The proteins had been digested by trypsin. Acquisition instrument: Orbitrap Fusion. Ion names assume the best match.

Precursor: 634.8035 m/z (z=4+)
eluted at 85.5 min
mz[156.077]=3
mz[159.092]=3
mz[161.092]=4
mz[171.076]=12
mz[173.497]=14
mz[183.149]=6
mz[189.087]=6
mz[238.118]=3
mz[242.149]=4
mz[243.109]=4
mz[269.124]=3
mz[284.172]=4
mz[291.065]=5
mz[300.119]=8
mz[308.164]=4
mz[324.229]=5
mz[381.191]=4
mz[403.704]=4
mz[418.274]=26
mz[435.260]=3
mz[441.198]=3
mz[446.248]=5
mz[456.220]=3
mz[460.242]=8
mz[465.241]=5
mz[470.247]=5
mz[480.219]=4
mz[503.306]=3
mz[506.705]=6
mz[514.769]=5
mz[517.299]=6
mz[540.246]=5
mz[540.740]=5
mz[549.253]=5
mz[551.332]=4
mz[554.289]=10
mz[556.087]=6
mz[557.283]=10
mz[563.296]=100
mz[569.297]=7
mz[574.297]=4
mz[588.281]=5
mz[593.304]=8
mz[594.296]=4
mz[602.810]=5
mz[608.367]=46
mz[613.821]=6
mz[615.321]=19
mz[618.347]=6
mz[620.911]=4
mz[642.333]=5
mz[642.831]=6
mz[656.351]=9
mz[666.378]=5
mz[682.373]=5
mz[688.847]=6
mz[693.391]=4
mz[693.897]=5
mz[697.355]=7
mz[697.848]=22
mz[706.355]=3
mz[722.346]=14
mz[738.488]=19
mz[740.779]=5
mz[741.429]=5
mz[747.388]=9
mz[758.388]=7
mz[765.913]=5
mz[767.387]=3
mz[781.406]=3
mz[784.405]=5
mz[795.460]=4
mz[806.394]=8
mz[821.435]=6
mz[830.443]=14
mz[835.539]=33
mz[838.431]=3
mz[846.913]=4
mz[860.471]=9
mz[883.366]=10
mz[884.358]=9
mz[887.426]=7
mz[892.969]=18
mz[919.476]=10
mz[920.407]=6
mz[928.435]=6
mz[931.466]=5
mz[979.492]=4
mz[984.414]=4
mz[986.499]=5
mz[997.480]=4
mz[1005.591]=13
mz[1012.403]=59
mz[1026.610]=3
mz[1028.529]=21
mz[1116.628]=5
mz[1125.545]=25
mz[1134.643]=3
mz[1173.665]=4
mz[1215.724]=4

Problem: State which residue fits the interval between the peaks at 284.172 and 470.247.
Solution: Peak-to-peak difference 186.075; matches tryptophan (W), residue mass 186.079.

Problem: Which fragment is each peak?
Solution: y2 +HK = 284.172, y3 +W = 470.247, y4 +S = 557.283, y5 +V = 656.351, y6 +Q = 784.405, y8 +PF = 1028.529, y8++ = 514.769, y9++ +P = 563.296, y10++ +T = 613.821, y11++ +G = 642.333, y12++ +Q = 706.355, b5 = 480.219, b6 +L = 593.304, b7 +E = 722.346, b8 +C(cm) = 883.366, b9 +E = 1012.403, b9++ = 506.705, y6-NH3 = 767.387, y9-H2O++ = 554.289, y12-H2O++ = 697.355, y12-NH3++ = 697.848, a9 = 984.414, imm. W = 159.092, y11++ isotope = 642.831

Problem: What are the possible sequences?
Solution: GADVHLEC(cm)ELQGTPPFQVSWHK
Probability correct: 99%

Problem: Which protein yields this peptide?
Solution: Titin (A0A480SN35), residues 2880 to 2901; it is shared, with other genes numbering 1.

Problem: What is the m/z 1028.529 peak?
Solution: Peak at m/z 1028.529, assigned y8: the last 8 residues (PFQVSWHK), charge 1+.